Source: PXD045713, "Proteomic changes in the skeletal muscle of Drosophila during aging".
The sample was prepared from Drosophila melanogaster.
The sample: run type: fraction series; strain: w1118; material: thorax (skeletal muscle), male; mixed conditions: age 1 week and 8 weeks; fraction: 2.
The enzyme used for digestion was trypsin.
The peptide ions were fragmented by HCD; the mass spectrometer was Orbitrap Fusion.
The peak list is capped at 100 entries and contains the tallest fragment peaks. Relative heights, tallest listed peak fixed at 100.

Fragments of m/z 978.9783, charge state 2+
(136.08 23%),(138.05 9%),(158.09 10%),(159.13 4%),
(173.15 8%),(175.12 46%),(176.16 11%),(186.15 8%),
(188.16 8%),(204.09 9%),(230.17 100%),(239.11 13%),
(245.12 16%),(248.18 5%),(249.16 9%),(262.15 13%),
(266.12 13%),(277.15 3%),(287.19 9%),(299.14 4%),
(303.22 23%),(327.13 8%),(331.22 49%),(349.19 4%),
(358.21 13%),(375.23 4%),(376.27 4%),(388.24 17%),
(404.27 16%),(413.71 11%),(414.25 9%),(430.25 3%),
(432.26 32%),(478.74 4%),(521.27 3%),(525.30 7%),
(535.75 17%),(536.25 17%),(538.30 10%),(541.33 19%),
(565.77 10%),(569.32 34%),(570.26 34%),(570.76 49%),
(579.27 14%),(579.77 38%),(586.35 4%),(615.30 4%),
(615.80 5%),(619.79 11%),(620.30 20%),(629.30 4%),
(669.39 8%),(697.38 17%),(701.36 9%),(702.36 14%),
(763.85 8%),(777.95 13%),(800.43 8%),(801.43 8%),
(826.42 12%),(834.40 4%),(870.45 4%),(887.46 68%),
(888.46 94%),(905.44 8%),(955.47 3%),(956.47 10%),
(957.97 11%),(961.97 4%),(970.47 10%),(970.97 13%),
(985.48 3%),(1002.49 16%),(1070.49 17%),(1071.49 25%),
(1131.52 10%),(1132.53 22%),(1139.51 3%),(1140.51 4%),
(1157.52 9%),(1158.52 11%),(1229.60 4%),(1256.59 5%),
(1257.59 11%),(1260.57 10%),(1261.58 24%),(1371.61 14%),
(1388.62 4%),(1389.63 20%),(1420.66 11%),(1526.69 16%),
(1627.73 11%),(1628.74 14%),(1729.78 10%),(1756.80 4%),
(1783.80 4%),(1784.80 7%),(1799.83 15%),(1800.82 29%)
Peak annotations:
136.08 immonium Y
158.09 y1-NH3
175.12 y1
230.17 whole tag
239.11 int. TH
245.12 y2-NH3
249.16 int. YL-CO
262.15 y2
266.12 int. HQ
277.15 int. YL
299.14 int. YY-CO
303.22 a1
327.13 int. YY
331.22 b1
358.21 y3-NH3
375.23 y3
404.27 a2
414.25 b2-H2O
432.26 b2
521.27 y4-NH3
535.75 b7(2+)
536.25 b7(2+) 13C
538.30 y4
541.33 a3
569.32 b3
570.26 b8-H2O(2+)
579.27 b8(2+)
619.79 b9-H2O(2+)
669.39 a4
697.38 b4
701.36 y5
800.43 y6
801.43 y6 13C
826.42 b5
887.46 y7
955.47 b6
970.47 p-NH3(2+)
970.97 p-NH3(2+) 13C
1002.49 y8
1070.49 b7
1131.52 y9
1139.51 b8-H2O
1140.51 b8-H2O 13C
1157.52 b8
1158.52 b8 13C
1256.59 b9
1260.57 y10
1371.61 y11-NH3
1388.62 y11
Likeliest peptide: [TMT6plex]-TTHQEEDSVYYLSR
ID confidence: firm
Close rivals: none
Elemental formula: C82[13C]4H130N21[15N]O30; Monoisotopic mass: 1955.9428 Da; Observed mass: 1955.942 Da; Stretches of unproven order: none